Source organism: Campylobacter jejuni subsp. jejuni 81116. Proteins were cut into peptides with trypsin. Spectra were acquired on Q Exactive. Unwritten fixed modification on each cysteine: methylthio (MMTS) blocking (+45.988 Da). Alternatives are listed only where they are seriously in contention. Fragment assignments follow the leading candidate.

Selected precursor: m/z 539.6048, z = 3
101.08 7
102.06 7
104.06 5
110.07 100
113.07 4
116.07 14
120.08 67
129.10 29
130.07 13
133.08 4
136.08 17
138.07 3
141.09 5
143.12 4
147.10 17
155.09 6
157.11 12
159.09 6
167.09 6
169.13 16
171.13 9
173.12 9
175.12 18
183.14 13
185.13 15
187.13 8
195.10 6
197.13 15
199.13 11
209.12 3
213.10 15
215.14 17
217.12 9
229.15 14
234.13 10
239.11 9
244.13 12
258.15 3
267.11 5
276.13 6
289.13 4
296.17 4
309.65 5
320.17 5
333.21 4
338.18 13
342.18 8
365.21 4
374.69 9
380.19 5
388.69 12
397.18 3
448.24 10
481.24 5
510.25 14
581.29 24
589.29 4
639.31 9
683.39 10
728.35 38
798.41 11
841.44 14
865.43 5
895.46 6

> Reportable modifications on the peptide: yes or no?
None to report.

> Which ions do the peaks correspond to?
175.12 is y1, 510.25 is y4, 581.29 is y5, 728.35 is y6, 841.44 is y7, 397.18 is b4, 639.31 is b6, 388.69 is b7++, 289.13 is y2-NH3, 481.24 is y8-NH3++, 239.11 is TH internal, 267.11 is EH internal, 276.13 is FAG internal, 380.19 is LEH internal, 102.06 is imm(E), 104.06 is imm(M), 110.07 is imm(H), 120.08 is imm(F)

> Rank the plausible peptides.
GTHTLEHLFAGFMR (99%)

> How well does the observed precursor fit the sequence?
The calculated value is m/z 539.6049, and the resulting error is -0.2 ppm.